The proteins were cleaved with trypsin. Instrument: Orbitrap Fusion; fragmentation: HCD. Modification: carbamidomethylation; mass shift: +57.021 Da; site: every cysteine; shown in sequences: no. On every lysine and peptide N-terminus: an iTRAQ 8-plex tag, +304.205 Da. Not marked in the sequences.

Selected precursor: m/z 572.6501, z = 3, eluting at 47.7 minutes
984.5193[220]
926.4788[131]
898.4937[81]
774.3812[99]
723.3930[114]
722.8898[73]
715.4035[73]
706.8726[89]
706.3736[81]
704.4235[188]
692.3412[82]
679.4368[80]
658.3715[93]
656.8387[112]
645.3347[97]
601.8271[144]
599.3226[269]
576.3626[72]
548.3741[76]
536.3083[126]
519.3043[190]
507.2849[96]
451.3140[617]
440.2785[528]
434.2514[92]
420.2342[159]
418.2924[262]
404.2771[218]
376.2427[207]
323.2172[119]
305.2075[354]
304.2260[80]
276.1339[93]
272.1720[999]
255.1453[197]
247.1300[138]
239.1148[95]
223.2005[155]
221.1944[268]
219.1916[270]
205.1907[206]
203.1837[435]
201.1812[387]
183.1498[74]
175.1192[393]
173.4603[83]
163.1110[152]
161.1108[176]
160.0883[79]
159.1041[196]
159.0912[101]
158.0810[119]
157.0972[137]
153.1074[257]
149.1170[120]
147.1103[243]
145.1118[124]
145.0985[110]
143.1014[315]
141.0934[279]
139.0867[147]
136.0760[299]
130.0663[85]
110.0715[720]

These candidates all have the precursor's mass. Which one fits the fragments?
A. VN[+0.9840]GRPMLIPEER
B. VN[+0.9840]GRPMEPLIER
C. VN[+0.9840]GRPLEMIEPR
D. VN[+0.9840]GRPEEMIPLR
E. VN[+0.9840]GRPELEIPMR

VN[+0.9840]GRPLEMIEPR, choice C. Matched b and y ions: 6 for A, 6 for B, 13 for C, 6 for D and 8 for E.

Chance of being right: 99%
Ions assigned: {"175.1192": "y1", "272.1720": "y2", "645.3347": "y5", "774.3812": "y6", "984.5193": "y8", "599.3226": "y10^2", "656.8387": "y11^2", "404.2771": "b1", "519.3043": "b2", "536.3083": "b7^2", "601.8271": "b8^2", "658.3715": "b9^2", "722.8898": "b10^2", "255.1453": "y2-17", "715.4035": "b4-17", "723.3930": "b10^2 13C"}